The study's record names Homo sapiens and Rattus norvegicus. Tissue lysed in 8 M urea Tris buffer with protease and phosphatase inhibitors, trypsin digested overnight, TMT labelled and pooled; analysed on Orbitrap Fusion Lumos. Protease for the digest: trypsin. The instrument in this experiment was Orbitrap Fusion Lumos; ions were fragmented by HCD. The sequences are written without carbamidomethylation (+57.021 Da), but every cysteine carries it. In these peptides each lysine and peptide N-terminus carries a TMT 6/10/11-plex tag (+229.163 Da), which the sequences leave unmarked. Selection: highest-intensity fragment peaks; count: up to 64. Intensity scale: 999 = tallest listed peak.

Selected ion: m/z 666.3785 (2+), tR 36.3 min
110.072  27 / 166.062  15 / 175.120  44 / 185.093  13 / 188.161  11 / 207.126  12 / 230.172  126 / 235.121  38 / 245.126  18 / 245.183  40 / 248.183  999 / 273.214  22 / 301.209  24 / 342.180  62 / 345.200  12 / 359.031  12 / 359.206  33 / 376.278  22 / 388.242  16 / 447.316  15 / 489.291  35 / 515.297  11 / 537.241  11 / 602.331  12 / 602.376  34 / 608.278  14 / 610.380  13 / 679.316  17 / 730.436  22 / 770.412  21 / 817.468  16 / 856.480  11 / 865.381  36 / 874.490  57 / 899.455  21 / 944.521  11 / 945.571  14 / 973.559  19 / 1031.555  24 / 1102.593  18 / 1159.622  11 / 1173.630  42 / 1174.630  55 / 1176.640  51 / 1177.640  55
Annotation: {"y1": 175.120, "whole tag": 230.172, "y2-NH3": 245.126, "a1": 273.214, "b1": 301.209, "y3-NH3": 342.180, "y3": 359.206, "b2": 388.242, "b3": 489.291, "y5": 515.297, "y6": 602.331, "b4": 602.376, "b5": 730.436, "b6": 817.468, "b7-H2O": 856.480, "b7": 874.490, "y9": 944.521, "b8": 973.559, "y10": 1031.555}
Best match: ASTLQSGVPSR
Chance of being right: 0.99
Modifications: only the fixed ones; Precursor mass error: +1.3 ppm; Share of listed intensity explained: 27%; Cleavages seen: 9 of 10; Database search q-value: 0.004